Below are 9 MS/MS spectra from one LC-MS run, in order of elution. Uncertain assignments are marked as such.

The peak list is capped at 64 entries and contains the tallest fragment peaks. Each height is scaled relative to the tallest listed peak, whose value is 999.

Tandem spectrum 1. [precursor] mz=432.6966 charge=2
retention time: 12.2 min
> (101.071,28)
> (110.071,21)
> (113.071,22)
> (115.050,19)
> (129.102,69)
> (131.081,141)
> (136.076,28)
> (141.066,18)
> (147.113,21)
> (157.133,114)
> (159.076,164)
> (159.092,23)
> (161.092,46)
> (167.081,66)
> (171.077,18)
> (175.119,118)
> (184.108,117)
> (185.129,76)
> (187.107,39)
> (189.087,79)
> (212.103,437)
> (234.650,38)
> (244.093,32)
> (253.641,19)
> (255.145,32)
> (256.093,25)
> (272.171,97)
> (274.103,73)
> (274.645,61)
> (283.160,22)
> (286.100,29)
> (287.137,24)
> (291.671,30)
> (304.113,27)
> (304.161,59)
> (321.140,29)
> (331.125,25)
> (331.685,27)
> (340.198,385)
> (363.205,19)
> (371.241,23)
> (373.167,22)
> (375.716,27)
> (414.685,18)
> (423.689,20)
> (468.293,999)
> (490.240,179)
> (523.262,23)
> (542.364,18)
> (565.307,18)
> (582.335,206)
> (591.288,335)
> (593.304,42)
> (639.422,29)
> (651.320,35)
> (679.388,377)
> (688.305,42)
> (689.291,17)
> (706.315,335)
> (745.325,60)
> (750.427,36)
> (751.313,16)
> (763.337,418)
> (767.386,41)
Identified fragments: {"131.081": "a_2", "141.066": "b_2-H2O", "159.076": "b_2", "159.092": "imm. W", "175.119": "y_1", "256.093": "b_3-H2O", "274.103": "b_3", "287.137": "y_2-NH3", "304.161": "y_2", "373.167": "y_6-H2O++", "423.689": "precursor-H2O++", "490.240": "y_3", "591.288": "y_4", "688.305": "y_5-H2O", "689.291": "y_5-NH3", "706.315": "y_5", "745.325": "y_6-H2O", "763.337": "y_6"}
Putative peptide: TGDTWER
Conf.: almost certain
PTMs: none; Calculated monoisotopic mass: 863.3773 Da; Matched intensity: 34%; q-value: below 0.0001
Probably mixed in: IAPNPVPR (2+, m/z 432.26): b_2 185.129, y_2 272.171, y_3 371.241, y_4 468.293, y_5 582.335, y_6 679.388, y_7 750.427

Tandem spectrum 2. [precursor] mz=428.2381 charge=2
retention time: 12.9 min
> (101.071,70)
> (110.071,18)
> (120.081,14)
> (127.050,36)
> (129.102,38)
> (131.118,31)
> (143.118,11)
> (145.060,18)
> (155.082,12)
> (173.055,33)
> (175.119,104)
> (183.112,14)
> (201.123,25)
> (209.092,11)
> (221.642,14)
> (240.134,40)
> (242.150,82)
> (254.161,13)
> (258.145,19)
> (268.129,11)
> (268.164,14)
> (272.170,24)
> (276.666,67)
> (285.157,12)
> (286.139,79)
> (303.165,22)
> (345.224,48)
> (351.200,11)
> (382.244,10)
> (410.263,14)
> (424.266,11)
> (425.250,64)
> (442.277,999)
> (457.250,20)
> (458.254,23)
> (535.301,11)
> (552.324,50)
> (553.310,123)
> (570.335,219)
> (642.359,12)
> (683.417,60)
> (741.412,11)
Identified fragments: {"101.071": "imm. Q", "145.060": "a_2", "155.082": "int(PG)", "173.055": "b_2", "175.119": "y_1", "221.642": "y_4++", "242.150": "int(IQ)", "258.145": "a_3", "268.129": "b_3-H2O", "268.164": "int(PGI)", "286.139": "b_3", "345.224": "y_3", "424.266": "y_4-H2O", "425.250": "y_4-NH3", "442.277": "y_4", "553.310": "y_5-NH3", "570.335": "y_5", "683.417": "y_6"}
Putative peptide: GDIQPGIR
Conf.: almost certain
PTMs: none; Calculated monoisotopic mass: 854.4610 Da; Matched intensity: 79%; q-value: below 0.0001

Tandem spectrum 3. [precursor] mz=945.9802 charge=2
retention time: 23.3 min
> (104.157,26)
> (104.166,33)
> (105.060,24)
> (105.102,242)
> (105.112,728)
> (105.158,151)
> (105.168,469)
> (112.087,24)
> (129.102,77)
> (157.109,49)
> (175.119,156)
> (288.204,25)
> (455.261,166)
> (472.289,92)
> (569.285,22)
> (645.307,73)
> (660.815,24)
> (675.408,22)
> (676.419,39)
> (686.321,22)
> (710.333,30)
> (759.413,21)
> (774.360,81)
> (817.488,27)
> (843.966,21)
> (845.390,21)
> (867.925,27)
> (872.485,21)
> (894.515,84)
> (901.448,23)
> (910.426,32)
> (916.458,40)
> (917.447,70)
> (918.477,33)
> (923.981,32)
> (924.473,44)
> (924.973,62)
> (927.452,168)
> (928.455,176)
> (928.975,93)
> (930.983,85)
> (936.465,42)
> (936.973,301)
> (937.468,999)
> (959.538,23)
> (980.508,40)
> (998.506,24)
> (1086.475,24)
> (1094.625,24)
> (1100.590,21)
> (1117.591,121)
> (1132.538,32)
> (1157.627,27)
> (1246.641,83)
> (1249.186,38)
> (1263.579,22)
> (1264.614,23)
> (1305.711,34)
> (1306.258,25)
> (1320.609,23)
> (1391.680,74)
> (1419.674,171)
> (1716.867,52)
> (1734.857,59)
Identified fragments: {"112.087": "imm. R-NH3", "157.109": "y_1-H2O", "175.119": "y_1", "288.204": "y_2", "455.261": "y_4-NH3", "472.289": "y_4", "645.307": "b_5", "660.815": "b_12++", "710.333": "b_13++", "759.413": "y_7", "774.360": "b_6", "845.390": "b_7", "867.925": "y_16++", "936.973": "precursor-H2O++", "937.468": "precursor-NH3++", "959.538": "y_9", "1100.590": "y_11-NH3", "1117.591": "y_11", "1132.538": "b_10", "1246.641": "y_12", "1263.579": "b_11", "1320.609": "b_12", "1391.680": "a_13", "1419.674": "b_13", "1716.867": "b_16", "1734.857": "y_16"}
Putative peptide: RKQCEEASSIMGVPSLR
Conf.: almost certain
PTMs: none; Calculated monoisotopic mass: 1889.9452 Da; Matched intensity: 47%; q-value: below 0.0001

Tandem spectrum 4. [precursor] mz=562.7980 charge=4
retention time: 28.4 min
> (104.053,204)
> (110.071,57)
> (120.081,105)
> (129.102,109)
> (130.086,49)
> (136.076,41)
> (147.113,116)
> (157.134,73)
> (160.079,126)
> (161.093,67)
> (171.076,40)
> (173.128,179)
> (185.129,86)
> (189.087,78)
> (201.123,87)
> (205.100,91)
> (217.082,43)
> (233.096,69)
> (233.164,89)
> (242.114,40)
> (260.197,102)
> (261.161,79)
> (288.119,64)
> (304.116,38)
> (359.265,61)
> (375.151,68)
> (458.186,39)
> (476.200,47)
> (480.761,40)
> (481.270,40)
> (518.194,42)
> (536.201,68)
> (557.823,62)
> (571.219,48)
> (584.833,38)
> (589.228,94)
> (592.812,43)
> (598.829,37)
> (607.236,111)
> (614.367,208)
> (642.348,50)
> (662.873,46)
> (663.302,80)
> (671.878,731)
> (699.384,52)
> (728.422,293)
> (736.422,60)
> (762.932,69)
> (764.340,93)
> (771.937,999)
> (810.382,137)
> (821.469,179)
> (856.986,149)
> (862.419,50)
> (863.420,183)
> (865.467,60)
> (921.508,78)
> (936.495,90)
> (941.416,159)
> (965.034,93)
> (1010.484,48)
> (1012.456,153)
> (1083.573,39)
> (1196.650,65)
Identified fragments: {"104.053": "imm. M", "129.102": "y_1-H2O", "130.086": "y_1-NH3", "147.113": "y_1", "161.093": "int(TS-CO)", "171.076": "int(TS-H2O)", "173.128": "int(SI-CO)", "189.087": "int(TS)", "201.123": "int(SI)", "205.100": "a_2", "217.082": "int(SE)", "233.096": "b_2", "260.197": "y_2", "288.119": "int(SEA)", "304.116": "int(SSE)", "359.265": "y_3", "375.151": "int(SSEA)", "518.194": "b_5-H2O", "536.201": "b_5", "557.823": "y_9++", "589.228": "b_6-H2O", "607.236": "b_6", "614.367": "y_10++", "662.873": "y_11-H2O++", "671.878": "y_11++", "728.422": "y_12++", "762.932": "y_13-H2O++", "771.937": "y_13++", "821.469": "y_14++", "856.986": "y_15++", "921.508": "y_16++", "965.034": "y_17++"}
Putative peptide: MTSSEAVSIDLNRPMKEVLK
Conf.: almost certain
PTMs: none; Calculated monoisotopic mass: 2247.1603 Da; Matched intensity: 67%; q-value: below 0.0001

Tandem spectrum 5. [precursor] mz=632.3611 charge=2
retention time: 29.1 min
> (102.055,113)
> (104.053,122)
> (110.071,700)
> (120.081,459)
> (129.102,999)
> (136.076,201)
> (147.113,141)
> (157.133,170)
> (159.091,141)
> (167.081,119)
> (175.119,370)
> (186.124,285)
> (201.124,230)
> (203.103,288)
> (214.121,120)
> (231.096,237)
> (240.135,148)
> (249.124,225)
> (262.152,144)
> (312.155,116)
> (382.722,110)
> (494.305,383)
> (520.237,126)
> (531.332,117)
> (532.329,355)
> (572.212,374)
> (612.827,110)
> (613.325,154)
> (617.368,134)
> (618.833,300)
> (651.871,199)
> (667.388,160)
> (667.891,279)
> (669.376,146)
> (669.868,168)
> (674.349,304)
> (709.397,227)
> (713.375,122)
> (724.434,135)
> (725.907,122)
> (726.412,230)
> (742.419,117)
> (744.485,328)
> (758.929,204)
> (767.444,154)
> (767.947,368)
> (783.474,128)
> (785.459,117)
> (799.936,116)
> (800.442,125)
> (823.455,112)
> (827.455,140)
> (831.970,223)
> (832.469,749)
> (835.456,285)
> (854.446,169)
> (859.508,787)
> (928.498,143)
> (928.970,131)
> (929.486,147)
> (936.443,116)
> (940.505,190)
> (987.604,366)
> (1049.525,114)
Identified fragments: {"102.055": "imm. E", "104.053": "imm. M", "120.081": "imm. F", "175.119": "y_1", "249.124": "a_2", "494.305": "y_8++", "520.237": "b_4", "532.329": "y_4", "744.485": "y_6", "859.508": "y_7", "987.604": "y_8"}
Putative peptide: FEKDLVIIMR
Conf.: almost certain
PTMs: none; Calculated monoisotopic mass: 1262.7057 Da; Matched intensity: 24%; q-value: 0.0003

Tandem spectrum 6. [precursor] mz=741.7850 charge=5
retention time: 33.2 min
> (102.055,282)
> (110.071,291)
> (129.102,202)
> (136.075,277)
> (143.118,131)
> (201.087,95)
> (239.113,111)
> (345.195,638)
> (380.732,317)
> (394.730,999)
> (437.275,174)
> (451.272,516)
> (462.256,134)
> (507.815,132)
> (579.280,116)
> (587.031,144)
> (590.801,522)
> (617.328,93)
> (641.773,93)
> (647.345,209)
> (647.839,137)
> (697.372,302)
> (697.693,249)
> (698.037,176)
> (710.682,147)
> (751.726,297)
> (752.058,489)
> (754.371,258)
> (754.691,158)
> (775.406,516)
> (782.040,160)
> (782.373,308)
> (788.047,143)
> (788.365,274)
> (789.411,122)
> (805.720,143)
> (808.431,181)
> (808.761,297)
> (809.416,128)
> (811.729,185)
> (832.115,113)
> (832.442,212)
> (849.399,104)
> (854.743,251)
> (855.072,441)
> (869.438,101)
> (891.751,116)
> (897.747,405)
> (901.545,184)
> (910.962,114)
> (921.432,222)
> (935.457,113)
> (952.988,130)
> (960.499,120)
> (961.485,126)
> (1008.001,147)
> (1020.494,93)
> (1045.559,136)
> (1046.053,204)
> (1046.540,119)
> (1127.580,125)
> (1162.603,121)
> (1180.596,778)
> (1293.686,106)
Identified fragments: {"102.055": "imm. E", "110.071": "imm. H", "201.087": "int(AE)", "239.113": "int(TH)", "345.195": "b_6++", "394.730": "b_7++", "451.272": "b_8++", "462.256": "b_4", "507.815": "b_9++", "590.801": "y_10++", "617.328": "y_5", "647.345": "y_11++", "782.373": "y_21+++", "897.747": "y_24+++", "901.545": "b_8", "935.457": "y_25+++", "952.988": "y_17++", "1127.580": "y_30+++", "1162.603": "y_10-H2O", "1180.596": "y_10", "1293.686": "y_11"}
Putative peptide: RPAHLNVLISQMDTHSPQGETVLPDTLHELAER
Conf.: highly likely
PTMs: none; Calculated monoisotopic mass: 3703.8740 Da; Matched intensity: 43%; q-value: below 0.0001

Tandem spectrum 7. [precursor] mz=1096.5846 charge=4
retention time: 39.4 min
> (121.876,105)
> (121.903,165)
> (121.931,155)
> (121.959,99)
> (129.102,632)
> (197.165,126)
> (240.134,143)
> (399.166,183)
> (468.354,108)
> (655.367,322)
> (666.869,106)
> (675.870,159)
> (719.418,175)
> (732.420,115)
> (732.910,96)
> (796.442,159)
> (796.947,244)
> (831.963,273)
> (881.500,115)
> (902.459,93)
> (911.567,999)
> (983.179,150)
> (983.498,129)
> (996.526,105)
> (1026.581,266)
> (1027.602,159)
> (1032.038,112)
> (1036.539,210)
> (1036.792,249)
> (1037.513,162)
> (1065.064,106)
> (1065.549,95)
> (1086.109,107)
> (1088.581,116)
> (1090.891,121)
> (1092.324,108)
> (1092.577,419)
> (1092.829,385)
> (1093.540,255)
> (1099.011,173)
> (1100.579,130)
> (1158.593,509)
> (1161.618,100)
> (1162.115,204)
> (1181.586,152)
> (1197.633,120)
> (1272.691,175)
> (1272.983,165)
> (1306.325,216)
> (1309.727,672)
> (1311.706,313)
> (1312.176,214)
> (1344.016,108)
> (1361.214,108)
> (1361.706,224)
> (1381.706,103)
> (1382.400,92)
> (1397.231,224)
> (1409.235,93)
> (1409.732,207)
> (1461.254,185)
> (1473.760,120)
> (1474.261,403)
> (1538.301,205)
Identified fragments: {"399.166": "int(PWD)", "468.354": "b_4", "655.367": "y_12++", "666.869": "b_13-H2O++", "675.870": "b_13++", "719.418": "y_13++", "732.420": "b_14++", "796.442": "b_15++", "796.947": "b_15++ M+1", "831.963": "b_16++", "881.500": "b_17++", "911.567": "y_9", "1026.581": "y_10", "1036.539": "y_18++", "1092.324": "precursor-NH3++++", "1092.577": "precursor-NH3++++ M+1", "1092.829": "precursor-NH3++++ M+2", "1161.618": "y_20++", "1162.115": "y_20++ M+1", "1309.727": "y_12", "1361.214": "y_24++", "1361.706": "y_24++ M+1", "1409.235": "b_26++", "1409.732": "b_26++ M+1", "1473.760": "b_27++", "1474.261": "b_27++ M+1"}
Putative peptide: KILLTGQATHADTIQAVNDAHIDNYLEKPWDPAVLLATAR
Conf.: highly likely
PTMs: none; Calculated monoisotopic mass: 4382.3023 Da; Matched intensity: 50%; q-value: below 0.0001

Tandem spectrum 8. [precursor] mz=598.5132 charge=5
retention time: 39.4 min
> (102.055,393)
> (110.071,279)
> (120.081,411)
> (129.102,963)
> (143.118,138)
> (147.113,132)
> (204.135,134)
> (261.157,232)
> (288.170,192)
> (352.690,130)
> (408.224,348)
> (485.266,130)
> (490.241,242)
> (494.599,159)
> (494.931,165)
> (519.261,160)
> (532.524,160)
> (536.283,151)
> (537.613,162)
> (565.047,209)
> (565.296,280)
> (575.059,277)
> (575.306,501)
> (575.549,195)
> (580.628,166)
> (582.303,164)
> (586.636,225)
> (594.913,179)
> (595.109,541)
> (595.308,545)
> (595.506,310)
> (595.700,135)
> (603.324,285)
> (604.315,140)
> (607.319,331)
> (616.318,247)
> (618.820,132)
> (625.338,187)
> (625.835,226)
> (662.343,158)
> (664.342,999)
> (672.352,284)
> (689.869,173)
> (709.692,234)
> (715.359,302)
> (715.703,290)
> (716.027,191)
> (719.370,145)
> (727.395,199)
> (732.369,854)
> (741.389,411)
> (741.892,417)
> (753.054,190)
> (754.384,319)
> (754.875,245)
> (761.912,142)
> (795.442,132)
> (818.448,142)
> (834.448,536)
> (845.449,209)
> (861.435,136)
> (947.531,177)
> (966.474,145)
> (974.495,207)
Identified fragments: {"102.055": "imm. E", "110.071": "imm. H", "120.081": "imm. F", "129.102": "y_1-H2O", "147.113": "y_1", "204.135": "y_2", "261.157": "y_3", "408.224": "y_4", "490.241": "b_4", "494.599": "b_12+++", "494.931": "b_12+++ M+1", "519.261": "y_5-NH3", "536.283": "y_5", "537.613": "b_13+++", "580.628": "b_14+++", "586.636": "y_17+++", "594.913": "precursor-H2O^5", "595.109": "precursor-NH3^5", "595.308": "precursor-NH3^5 M+1", "595.506": "precursor-NH3^5 M+2", "603.324": "b_5", "604.315": "b_15+++", "607.319": "y_6", "616.318": "b_10++", "625.338": "y_13++", "625.835": "y_13++ M+1", "664.342": "y_7", "672.352": "y_19+++", "689.869": "y_14++", "715.359": "y_20+++", "732.369": "b_6", "741.389": "b_12++", "741.892": "b_12++ M+1", "753.054": "y_21+++", "754.384": "y_15++", "834.448": "y_9", "845.449": "b_7", "861.435": "b_14-H2O++", "947.531": "y_10", "974.495": "b_8"}
Putative peptide: AFRDLELEKELHEEACKLGLGAQFGGK
Conf.: almost certain
PTMs: none; Calculated monoisotopic mass: 2987.5175 Da; Matched intensity: 73%; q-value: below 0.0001

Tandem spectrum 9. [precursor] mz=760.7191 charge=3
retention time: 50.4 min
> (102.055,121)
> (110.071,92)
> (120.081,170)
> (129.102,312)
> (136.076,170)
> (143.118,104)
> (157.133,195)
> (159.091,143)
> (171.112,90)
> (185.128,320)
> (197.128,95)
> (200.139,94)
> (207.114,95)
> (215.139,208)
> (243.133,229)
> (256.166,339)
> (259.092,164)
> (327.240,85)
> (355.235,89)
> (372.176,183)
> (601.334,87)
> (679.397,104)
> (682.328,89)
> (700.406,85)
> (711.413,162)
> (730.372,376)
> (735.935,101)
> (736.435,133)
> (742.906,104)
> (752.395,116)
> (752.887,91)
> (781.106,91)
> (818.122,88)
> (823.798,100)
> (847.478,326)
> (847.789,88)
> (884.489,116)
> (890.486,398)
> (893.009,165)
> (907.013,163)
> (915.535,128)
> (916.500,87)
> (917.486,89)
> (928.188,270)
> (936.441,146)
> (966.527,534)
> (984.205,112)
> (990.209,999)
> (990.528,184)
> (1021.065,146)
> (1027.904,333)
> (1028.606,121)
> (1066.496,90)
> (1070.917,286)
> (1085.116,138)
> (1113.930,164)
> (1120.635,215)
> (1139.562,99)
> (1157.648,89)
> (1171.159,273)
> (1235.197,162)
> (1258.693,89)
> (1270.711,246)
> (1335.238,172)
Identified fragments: {"102.055": "imm. E", "120.081": "imm. F", "129.102": "y_1-H2O", "200.139": "a_2", "936.441": "y_9"}
Putative peptide: NLETFLSLPSLEGDAFEQAAK
Conf.: about even

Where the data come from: The specimen is from Akkermansia muciniphila ATCC BAA-835. Conditions of this sample: strain: MucT (ATCC BAA-835); material: cells; medium: basal medium; treatment: vehicle control; time: 21 h. Protease: trypsin. The mass spectrometer used was Orbitrap Exploris 480, with HCD as the fragmentation method.